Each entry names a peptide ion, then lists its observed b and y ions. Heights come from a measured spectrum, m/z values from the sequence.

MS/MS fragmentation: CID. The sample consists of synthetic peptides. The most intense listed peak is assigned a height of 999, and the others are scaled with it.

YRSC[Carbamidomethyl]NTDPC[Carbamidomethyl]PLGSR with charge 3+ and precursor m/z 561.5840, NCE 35
160.589 [1] b(2)(2+);
175.119 [5] y(1);
204.106 [1] b(3)(2+);
262.151 [5] y(2);
265.158 [68] y(5)(2+);
284.121 [3] b(4)(2+);
319.172 [40] y(3);
320.172 [42] b(2);
341.142 [8] b(5)(2+);
345.174 [6] y(6)(2+);
391.666 [41] b(6)(2+);
393.700 [999] y(7)(2+);
407.204 [3] b(3);
432.257 [26] y(4);
449.180 [374] b(7)(2+);
451.213 [35] y(8)(2+);
497.706 [25] b(8)(2+);
501.737 [10] y(9)(2+);
529.309 [362] y(5);
567.234 [8] b(4);
577.721 [248] b(9)(2+);
626.248 [5] b(10)(2+);
638.774 [2] y(11)(2+);
681.277 [28] b(5);
682.790 [46] b(11)(2+);
689.340 [28] y(6);
711.300 [9] b(12)(2+);
754.816 [9] b(13)(2+);
760.341 [2] y(13)(2+);
782.325 [25] b(6);
786.393 [387] y(7);
897.352 [371] b(7);
901.420 [29] y(8);
994.405 [6] b(8);
1002.467 [2] y(9);
1116.510 [1] y(10);
1154.435 [23] b(9)

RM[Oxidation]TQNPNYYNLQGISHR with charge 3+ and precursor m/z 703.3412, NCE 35
200.109 [4] y(3)(2+);
203.099 [2] b(3)(2+);
285.161 [22] y(5)(2+);
304.144 [22] b(2);
312.178 [105] y(2);
324.150 [29] b(5)(2+);
349.191 [40] y(6)(2+);
372.677 [18] b(6)(2+);
399.210 [702] y(3);
405.191 [41] b(3);
405.733 [79] y(7)(2+);
429.698 [130] b(7)(2+);
462.754 [109] y(8)(2+);
511.230 [770] b(8)(2+);
512.294 [194] y(4);
533.250 [170] b(4);
544.286 [144] y(9)(2+);
569.315 [999] y(5);
592.761 [150] b(9)(2+);
625.817 [105] y(10)(2+);
647.293 [703] b(5);
649.783 [432] b(10)(2+);
697.374 [488] y(6);
706.325 [10] b(11)(2+);
731.365 [279] y(12)(2+);
744.346 [31] b(6);
770.354 [170] b(12)(2+);
788.387 [56] y(13)(2+);
798.865 [204] b(13)(2+);
810.458 [314] y(7);
852.416 [19] y(14)(2+);
855.407 [132] b(14)(2+);
858.389 [373] b(7);
898.923 [56] b(15)(2+);
924.501 [813] y(8);
967.452 [148] b(16)(2+);
976.458 [115] y(16)(2+);
1021.452 [351] b(8);
1087.564 [466] y(9);
1184.515 [138] b(9);
1250.628 [94] y(10);
1298.558 [59] b(10);
1364.671 [15] y(11);
1411.642 [64] b(11);
1461.723 [6] y(12)

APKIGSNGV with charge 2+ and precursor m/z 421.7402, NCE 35
169.097 [85] b(2);
175.108 [68] y(2);
205.642 [1] b(4)(2+);
277.668 [1] b(6)(2+);
289.151 [18] y(3);
297.192 [83] b(3);
334.690 [23] b(7)(2+);
337.695 [2] y(7)(2+);
363.201 [94] b(8)(2+);
376.183 [17] y(4);
386.222 [999] y(8)(2+);
410.276 [96] b(4);
433.204 [36] y(5);
467.298 [48] b(5);
546.288 [130] y(6);
554.330 [44] b(6);
668.373 [95] b(7);
674.383 [302] y(7);
725.394 [96] b(8);
771.436 [51] y(8)

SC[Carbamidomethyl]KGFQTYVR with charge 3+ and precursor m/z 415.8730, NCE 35
137.597 [3] y(2)(2+);
175.119 [169] y(1);
188.586 [5] b(3)(2+);
217.097 [12] b(4)(2+);
219.129 [47] y(3)(2+);
248.070 [160] b(2);
269.653 [122] y(4)(2+);
274.187 [230] y(2);
290.631 [49] b(5)(2+);
333.682 [94] y(5)(2+);
354.660 [297] b(6)(2+);
376.165 [61] b(3);
405.184 [235] b(7)(2+);
407.216 [409] y(6)(2+);
433.186 [16] b(4);
435.727 [21] y(7)(2+);
437.251 [447] y(3);
486.716 [76] b(8)(2+);
499.775 [594] y(8)(2+);
536.250 [16] b(9)(2+);
538.298 [999] y(4);
579.790 [328] y(9)(2+);
580.255 [328] b(5);
666.357 [71] y(5);
708.313 [65] b(6);
809.361 [32] b(7);
870.447 [3] y(7);
972.424 [7] b(8)